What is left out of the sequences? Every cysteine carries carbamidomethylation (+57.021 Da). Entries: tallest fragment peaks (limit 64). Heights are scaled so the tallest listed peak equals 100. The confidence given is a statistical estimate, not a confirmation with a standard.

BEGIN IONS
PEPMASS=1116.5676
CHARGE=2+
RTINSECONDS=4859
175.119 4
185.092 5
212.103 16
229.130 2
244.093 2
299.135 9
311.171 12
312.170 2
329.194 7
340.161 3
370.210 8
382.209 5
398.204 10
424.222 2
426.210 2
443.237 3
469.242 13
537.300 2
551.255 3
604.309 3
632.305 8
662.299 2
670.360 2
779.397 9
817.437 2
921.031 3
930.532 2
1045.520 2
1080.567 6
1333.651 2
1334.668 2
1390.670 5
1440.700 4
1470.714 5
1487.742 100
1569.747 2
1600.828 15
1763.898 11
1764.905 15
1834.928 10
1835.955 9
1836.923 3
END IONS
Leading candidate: SPNVAYLPGGQSMLFNLNPGR (very high, 99%)
Mods: none; Calculated mass: 2231.1157 Da; Bond coverage: 11 of 20; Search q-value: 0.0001; Measured neutral mass: 2231.121 Da
Fragment annotation: 175.119 -> y1; 185.092 -> b2; 212.103 -> internal PN; 299.135 -> b3; 311.171 -> internal PNV; 312.170 -> y3-NH3; 329.194 -> y3; 340.161 -> internal PGGQ; 370.210 -> a4; 382.209 -> internal PNVA; 398.204 -> b4; 426.210 -> y4-NH3; 443.237 -> y4; 469.242 -> b5; 604.309 -> a6; 632.305 -> b6; 670.360 -> y6; 817.437 -> y7; 1470.714 -> y14-NH3; 1487.742 -> y14; 1600.828 -> y15; 1763.898 -> y16; 1764.905 -> y16 13C; 1834.928 -> y17

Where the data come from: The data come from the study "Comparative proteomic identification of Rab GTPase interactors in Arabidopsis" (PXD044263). Taxonomy: Arabidopsis thaliana. Recorded for this sample: strain: Col-0; material: roots; treatment: naphthyl acetic acid; dose: 5 µM; time: 3 days after treatment (17 days growth); medium: 0.3x Murashige and Skoog, 1% sucrose, liquid; extract: anti-GFP co-immunoprecipitation of crosslinked microsomes. Protease for the digest: trypsin. Mass spectrometer used: Q Exactive.